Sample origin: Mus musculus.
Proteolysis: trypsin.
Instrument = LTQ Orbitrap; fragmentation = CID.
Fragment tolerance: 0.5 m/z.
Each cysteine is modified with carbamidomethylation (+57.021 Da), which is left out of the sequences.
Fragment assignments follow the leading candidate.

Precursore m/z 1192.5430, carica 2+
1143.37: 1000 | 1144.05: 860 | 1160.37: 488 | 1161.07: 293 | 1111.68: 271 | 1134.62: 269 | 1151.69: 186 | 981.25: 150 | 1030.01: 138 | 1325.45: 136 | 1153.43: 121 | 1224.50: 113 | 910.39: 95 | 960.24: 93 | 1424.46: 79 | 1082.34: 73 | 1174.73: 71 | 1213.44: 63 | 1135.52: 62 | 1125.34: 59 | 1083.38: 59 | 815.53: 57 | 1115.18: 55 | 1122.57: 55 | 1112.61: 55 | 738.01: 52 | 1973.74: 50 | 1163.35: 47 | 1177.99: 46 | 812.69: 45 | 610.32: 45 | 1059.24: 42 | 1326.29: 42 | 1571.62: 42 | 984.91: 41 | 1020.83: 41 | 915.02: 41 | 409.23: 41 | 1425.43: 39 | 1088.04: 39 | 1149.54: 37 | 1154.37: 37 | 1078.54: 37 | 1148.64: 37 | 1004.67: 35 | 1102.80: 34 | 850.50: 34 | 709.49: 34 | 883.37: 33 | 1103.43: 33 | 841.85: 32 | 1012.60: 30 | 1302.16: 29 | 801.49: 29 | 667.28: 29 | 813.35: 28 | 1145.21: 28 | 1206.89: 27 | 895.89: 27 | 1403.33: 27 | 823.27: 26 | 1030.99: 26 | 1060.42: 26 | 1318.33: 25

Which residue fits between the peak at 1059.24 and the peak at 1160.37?
A difference of 101.13 is observed; it matches threonine (T), residue mass 101.05.

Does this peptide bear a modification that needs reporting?
Yes. Modification entry: cyclisation to pyroglutamate on the N-terminus, oxidation on M9 and phosphorylation on S21.

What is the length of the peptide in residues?
Peptide length = 23 residues.

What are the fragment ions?
y5 = 610.32, y6 = 709.49, y7 = 823.27, y8 = 910.39, y9 = 981.25, y10 = 1082.34, y11 = 1153.43, y12 = 1224.50, y13 = 1325.45, y14 = 1424.46, y15 = 1571.62, y17 2+ = 850.50, y18 2+ = 915.02, y20 2+ = 1030.01, b8 = 813.35, b9 = 960.24, b10 = 1059.24, b11 = 1160.37, b14 = 1403.33, b20 = 1973.74, y9-H3PO4 = 883.37, y17-H3PO4 2+ = 801.49, b4-H2O = 409.23, b6-H2O = 667.28, b12-H2O = 1213.44, precursor-H3PO4 2+ = 1143.37, b10 M+1 = 1060.42, y10 M+1 = 1083.38, y11 M+1 = 1154.37, y13 M+1 = 1326.29, y14 M+1 = 1425.43

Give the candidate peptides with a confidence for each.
{"(pyro)-QVDTEEAGM(ox)VTAATASNVKAS(ph)PK": "98%"}

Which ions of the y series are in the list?
y5, y6, y7, y8, y9, y10, y11, y12, y13, y14, y15, y17, y18 and y20.

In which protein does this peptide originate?
PC4 and SFRS1-interacting protein (Psip1, Q99JF8), residues 156 to 178.

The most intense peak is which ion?
It is precursor-H3PO4 2+ at m/z 1143.37: the whole peptide after loss of phosphoric acid.

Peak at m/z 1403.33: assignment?
m/z 1403.33, ion b14, the first 14 residues (QVDTEEAGMVTAAT), charge 1+.